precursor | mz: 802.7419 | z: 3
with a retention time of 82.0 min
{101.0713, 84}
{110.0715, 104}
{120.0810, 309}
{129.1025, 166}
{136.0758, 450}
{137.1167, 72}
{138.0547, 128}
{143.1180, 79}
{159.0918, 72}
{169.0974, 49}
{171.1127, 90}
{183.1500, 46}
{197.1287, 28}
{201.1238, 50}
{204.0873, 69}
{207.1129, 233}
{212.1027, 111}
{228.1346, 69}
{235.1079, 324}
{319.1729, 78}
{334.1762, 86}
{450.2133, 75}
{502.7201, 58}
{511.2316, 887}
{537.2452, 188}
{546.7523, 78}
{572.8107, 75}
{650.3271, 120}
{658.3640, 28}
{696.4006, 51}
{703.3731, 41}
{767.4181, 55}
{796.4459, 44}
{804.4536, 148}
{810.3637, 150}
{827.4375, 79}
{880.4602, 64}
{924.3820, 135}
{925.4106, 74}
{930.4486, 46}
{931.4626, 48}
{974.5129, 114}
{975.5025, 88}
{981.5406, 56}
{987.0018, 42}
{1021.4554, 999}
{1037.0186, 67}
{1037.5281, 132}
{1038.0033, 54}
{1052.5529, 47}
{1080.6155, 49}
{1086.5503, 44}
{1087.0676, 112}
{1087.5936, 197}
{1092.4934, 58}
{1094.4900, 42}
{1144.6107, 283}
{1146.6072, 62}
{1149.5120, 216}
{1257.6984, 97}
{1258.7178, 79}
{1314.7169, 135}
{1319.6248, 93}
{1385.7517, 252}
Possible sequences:
- AYVTLAAHFLGLGAPNC(cam)LSMGSR (prob. 99%)
Modifications: carbamidomethylation on C17
Theoretical neutral mass: 2405.1984 Da
Mass error: +2.3 ppm
Intensity explained: 76%
Backbone bonds with an ion: 14 of 22
Protein's organism: Homo sapiens
Interpreted peaks:
ion	m/z
y9	1021.4554
y9++	511.2316
immonium Y	136.0758
b2	235.1079
immonium F	120.0810
b11	1144.6107
b14	1385.7517
a2	207.1129
y11	1149.5120
b10	1087.5936
y5	537.2452
y7	810.3637
b13	1314.7169
y20++ iso1	1037.5281
y6	650.3271
b9	974.5129
int PN	212.1027
immonium H	110.0715
b12	1257.6984
y13	1319.6248
int LG	171.1127
b3	334.1762
b8	827.4375
int LG-CO	143.1180
y3	319.1729
y10++	546.7523
b11++	572.8107
y4	450.2133
int GLG	228.1346
y20++	1037.0186
y9-NH3++	502.7201
y10	1092.4934
int VT	201.1238
int AP	169.0974
y21++	1086.5503

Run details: This one is from Homo sapiens. Sample conditions: strain: Jurkat; extract: K-GG peptide immunoprecipitation; method: SILAC triple labelling (light/medium/heavy), basic reversed-phase fractionation; fraction: basic reversed-phase fraction 8. The peptides result from digestion with trypsin. Dissociation method: HCD.